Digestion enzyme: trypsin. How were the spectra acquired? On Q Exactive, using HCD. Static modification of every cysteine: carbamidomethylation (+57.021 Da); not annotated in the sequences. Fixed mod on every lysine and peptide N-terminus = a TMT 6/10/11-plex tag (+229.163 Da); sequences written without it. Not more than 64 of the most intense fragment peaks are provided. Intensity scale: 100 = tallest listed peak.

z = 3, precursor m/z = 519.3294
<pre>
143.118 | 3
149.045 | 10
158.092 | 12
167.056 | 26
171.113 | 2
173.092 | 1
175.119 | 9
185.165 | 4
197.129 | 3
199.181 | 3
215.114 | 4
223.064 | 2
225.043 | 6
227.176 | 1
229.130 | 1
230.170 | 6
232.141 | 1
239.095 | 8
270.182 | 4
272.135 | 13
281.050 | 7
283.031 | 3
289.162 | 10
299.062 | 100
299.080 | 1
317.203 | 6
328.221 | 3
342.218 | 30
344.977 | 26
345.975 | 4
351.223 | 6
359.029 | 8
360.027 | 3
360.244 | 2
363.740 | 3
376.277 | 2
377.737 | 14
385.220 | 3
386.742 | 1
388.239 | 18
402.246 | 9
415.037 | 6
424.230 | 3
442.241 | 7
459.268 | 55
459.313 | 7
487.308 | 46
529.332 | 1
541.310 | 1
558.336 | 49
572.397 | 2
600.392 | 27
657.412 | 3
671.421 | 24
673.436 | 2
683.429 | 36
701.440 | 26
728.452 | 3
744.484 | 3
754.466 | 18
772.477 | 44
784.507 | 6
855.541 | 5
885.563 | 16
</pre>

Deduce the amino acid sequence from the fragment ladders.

The precursor sits at m/z 519.3294 with charge 3+, so the neutral mass is 1554.966 Da.

y ladder, starting at 19.018 for water plus a proton, read from the C-terminus:
y1 175.119: +156.101 = R
y2 232.141: +57.022 = G
y3 289.162: +57.021 = G
y4 402.246: +113.084 = L/I
y5 459.268: +57.022 = G
y6 558.336: +99.068 = V
y7 671.421: +113.085 = L/I
y8 784.507: +113.086 = L/I
y9 855.541: +71.034 = A
Final y -> MH+: 700.43 = a gap that this step does not resolve

b ladder as read from the N-terminus, with a proton (1.007) as the base:
b1 317.203: +316.196 = S with the terminal +229.16
b2 388.239: +71.036 = A
b3 487.308: +99.069 = V
b4 600.392: +113.084 = L/I
b5 701.440: +101.048 = T
b6 772.477: +71.037 = A
b7 885.563: +113.086 = L/I

The matching sequence is SAVLTALIVGLGGR, which has a calculated mass of 1554.966 Da. The masses do not tell L from I, so that choice is not read from the ladders.

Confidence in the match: near certain, 99%
Peak assignments: internal AV-CO at 143.118; y1-NH3 at 158.092; internal AV at 171.113; internal TA at 173.092; y1 at 175.119; internal LI-CO at 199.181; y2-NH3 at 215.114; internal LI at 227.176; whole tag at 230.170; y2 at 232.141; internal IVG at 270.182; y3-NH3 at 272.135; y3 at 289.162; b1 at 317.203; a2 at 360.244; y4-NH3 at 385.220; b2 at 388.239; y4 at 402.246; y5-NH3 at 442.241; y5 at 459.268; a3 at 459.313; b3 at 487.308; y6-NH3 at 541.310; y6 at 558.336; a4 at 572.397; b4 at 600.392; y7 at 671.421; b5-H2O at 683.429; b5 at 701.440; a6 at 744.484; b6-H2O at 754.466; b6 at 772.477; y8 at 784.507; y9 at 855.541; b7 at 885.563